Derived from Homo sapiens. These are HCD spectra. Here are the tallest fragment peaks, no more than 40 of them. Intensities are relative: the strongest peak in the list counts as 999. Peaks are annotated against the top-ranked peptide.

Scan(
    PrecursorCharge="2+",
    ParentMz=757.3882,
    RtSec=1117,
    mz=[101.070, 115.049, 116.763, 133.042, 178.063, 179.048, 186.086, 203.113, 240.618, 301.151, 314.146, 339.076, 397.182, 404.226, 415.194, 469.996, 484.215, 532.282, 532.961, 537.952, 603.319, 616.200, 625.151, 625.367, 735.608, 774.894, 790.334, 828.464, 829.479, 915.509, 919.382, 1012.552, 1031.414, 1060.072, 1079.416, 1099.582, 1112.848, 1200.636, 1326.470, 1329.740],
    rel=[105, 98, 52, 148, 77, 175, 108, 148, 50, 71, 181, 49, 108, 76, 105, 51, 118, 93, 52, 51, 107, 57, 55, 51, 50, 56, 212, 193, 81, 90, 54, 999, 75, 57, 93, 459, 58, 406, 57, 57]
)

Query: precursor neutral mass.
The neutral mass is 1512.762 Da, from (m/z − 1.00728) × 2.

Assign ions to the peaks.
Imm-Q (101.070), b1 (115.049), b2 (186.086), AQT internal (301.151), b3 (314.146), b4-H2O (397.182), y4 (404.226), b4 (415.194), b5-H2O (484.215), y6 (532.282), y7 (603.319), y9 (828.464), y10 (915.509), y11 (1012.552), y12 (1099.582), y13 (1200.636)

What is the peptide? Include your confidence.
[Carbamyl]-AAQTSPSPKAGAATGR [0.99]

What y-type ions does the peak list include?
y4, y6, y7, y9, y10, y11, y12 and y13.

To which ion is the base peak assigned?
m/z 1012.552 is y11: the last 11 residues (PSPKAGAATGR), charge 1+.